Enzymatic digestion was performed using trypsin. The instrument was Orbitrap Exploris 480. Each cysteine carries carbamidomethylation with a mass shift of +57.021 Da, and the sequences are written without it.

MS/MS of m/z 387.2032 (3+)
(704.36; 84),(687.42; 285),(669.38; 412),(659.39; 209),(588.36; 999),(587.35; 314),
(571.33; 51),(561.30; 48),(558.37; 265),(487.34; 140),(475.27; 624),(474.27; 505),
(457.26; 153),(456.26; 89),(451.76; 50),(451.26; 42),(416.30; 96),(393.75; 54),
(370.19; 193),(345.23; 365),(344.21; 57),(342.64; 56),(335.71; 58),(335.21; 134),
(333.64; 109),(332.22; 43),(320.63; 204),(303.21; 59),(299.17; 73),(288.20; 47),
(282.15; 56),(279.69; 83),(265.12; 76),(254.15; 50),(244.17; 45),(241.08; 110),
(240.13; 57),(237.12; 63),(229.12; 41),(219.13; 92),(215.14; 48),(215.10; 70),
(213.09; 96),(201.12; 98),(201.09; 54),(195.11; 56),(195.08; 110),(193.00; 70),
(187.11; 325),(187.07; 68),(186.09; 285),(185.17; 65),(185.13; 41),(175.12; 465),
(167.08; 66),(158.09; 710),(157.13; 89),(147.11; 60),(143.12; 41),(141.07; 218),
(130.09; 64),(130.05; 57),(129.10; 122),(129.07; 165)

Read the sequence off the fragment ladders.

Precursor record: m/z 387.2032 | charge 3+ | neutral mass 1158.588 Da.

y series, read from the C-terminus, starting from water plus a proton (19.018):
y1 175.12: +156.10 = R
y2 303.21: +128.09 = K
y3 416.30: +113.09 = L/I
y4 487.34: +71.04 = A
y5 558.37: +71.03 = A
y6 687.42: +129.05 = E
From the last y ion to the intact peptide (MH+): 472.18 = unidentified residues

Partial sequence: [472.18 Da]EAALKR. Mass does not tell L from I, so L stands for either.

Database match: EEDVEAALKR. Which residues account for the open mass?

The gap of 472.18 is EEDV, calculated 472.181.
Total: 1158.588 Da calculated, 1158.588 Da from the precursor.

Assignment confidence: confident
Annotation:
- y1, 175.12
- y2, 303.21
- y3, 416.30
- y4, 487.34
- y4^2+, 244.17
- y5, 558.37
- y5^2+, 279.69
- y6, 687.42
- y6^2+, 344.21
- y7^2+, 393.75
- y8^2+, 451.26
- y1-17, 158.09
- y6-18^2+, 335.21
- b2-18, 241.08